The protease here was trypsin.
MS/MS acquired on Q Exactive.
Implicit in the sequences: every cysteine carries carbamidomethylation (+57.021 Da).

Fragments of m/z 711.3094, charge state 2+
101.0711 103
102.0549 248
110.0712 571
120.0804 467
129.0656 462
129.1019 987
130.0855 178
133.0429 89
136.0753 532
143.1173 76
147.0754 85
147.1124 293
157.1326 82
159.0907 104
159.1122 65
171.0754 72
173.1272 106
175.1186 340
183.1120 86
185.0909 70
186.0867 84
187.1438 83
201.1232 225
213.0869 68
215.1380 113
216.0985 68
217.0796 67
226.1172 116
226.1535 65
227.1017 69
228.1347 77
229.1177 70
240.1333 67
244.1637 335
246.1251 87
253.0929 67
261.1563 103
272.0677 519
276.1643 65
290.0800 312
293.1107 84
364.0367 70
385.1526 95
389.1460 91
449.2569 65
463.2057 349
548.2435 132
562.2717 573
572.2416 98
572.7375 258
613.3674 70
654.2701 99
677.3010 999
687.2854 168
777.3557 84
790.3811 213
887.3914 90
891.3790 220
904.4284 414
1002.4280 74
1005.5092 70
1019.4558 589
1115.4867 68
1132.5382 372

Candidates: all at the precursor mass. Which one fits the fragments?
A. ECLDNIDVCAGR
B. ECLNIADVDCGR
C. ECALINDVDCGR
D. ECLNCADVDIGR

Chosen: A (ECLDNIDVCAGR).

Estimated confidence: 0.99
Peak annotations: a(1) = 102.0549; C(cam) immonium = 133.0429; y(1) = 175.1186; b(2)-H2O = 272.0677; b(2) = 290.0800; b(3)-H2O = 385.1526; internal CLD = 389.1460; y(4) = 463.2057; y(5) = 562.2717; y(6) = 677.3010; y(7) = 790.3811; y(8) = 904.4284; y(9)-NH3 = 1002.4280; y(9) = 1019.4558; y(10) = 1132.5382